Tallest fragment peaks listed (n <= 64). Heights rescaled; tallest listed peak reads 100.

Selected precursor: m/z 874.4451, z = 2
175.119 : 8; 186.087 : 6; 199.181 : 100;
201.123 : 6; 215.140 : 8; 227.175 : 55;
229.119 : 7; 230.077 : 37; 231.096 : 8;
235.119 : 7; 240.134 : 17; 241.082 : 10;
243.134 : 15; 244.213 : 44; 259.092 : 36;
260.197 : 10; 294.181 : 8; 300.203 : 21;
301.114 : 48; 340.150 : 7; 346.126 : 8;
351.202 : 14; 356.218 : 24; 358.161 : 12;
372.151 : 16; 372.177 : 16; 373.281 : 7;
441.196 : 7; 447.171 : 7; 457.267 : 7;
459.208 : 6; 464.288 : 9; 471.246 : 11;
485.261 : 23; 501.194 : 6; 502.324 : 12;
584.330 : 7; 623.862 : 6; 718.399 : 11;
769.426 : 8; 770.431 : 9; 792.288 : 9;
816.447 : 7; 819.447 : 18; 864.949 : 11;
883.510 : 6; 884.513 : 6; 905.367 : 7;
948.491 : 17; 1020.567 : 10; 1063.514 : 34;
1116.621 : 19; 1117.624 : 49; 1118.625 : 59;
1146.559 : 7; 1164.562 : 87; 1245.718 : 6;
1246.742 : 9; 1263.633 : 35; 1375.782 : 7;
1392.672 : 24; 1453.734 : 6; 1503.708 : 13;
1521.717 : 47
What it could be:
1. IIEEVTDETSEEILK (secure, 99%)
Elemental formula: C75H126N16O31
Calculated mass: 1746.8775 Da
Error: -1.1 ppm
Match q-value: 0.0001
Protein's organism: Entamoeba histolytica
Neutral mass: 1746.876 Da
Residues whose order the peaks leave open: S10-E11, L14-K15
Fragment matches:
* 199.18 = a2
* 201.12 = int VT
* 215.14 = int IE-CO
* 227.18 = b2
* 229.12 = int EV
* 231.10 = int ET
* 241.08 = int EE-H2O
* 243.13 = int IE
* 259.09 = int EE
* 260.20 = y2
* 340.15 = int EEV-H2O
* 346.13 = int TDE
* 356.22 = b3
* 358.16 = int EEV
* 372.18 = int IEE
* 373.28 = y3
* 447.17 = int TDET
* 457.27 = a4
* 459.21 = int EEVT
* 471.25 = int IEEV
* 485.26 = b4
* 502.32 = y4
* 584.33 = b5
* 718.40 = y6
* 819.45 = y7
* 948.49 = y8
* 1063.51 = y9
* 1146.56 = y10-H2O
* 1164.56 = y10
* 1263.63 = y11
* 1392.67 = y12
* 1503.71 = y13-H2O
* 1521.72 = y13
Likely also present: DNAAEKPHLTGFLGFK, 2+, precursor 872.95. Ions: b2 230.08, y2 294.18, b3 301.11, y3 351.20, b4 372.15, y4 464.29, b5 501.19, y7 769.43, y10 1116.62

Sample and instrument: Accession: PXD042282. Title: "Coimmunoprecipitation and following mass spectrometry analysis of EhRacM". Organism of origin: Entamoeba histolytica HM-1:IMSS. Experimental condition: strain: HM-1:IMSS; material: trophozoites; genotype: empty vector (pEhEx-HA mock); treatment: DSP crosslinking; medium: BIS medium; extract: anti-HA co-immunoprecipitation eluate. Enzyme used for proteolysis: trypsin. The peptides were measured on Orbitrap Fusion Lumos.